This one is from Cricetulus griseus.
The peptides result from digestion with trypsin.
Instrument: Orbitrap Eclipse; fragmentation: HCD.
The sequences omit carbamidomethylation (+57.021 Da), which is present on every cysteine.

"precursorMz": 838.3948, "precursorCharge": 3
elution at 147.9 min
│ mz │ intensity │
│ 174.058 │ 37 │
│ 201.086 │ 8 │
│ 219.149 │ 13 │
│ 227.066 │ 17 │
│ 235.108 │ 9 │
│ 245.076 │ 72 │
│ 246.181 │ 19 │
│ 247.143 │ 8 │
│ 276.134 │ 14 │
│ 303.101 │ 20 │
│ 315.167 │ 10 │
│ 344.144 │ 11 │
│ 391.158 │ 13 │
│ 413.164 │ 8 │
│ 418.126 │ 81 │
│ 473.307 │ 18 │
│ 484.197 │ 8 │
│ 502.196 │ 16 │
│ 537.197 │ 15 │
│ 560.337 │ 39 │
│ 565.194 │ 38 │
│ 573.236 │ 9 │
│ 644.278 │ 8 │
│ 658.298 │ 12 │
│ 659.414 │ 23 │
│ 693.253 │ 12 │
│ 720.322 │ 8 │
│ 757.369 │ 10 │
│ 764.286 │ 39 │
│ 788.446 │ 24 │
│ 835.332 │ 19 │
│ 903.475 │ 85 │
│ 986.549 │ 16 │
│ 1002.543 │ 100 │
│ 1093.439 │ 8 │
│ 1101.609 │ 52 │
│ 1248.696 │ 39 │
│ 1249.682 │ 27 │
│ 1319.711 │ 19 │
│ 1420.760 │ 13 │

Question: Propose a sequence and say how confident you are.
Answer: {"(ac)-MEDFQAAEETAFVVDEVSNIVK": "99%"}

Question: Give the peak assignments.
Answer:
174.058 b1
201.086 AE internal
219.149 FV-CO internal
227.066 ED-H2O internal
245.076 ED internal
246.181 y2
247.143 FV internal
276.134 FQ internal
303.101 b2
315.167 SNI internal
344.144 VDE internal
391.158 DFQ internal
418.126 b3
473.307 y4
537.197 a4
560.337 y5
565.194 b4
659.414 y6
693.253 b5
764.286 b6
788.446 y7
835.332 b7
903.475 y8
1002.543 y9
1101.609 y10
1248.696 y11
1319.711 y12
1420.760 y13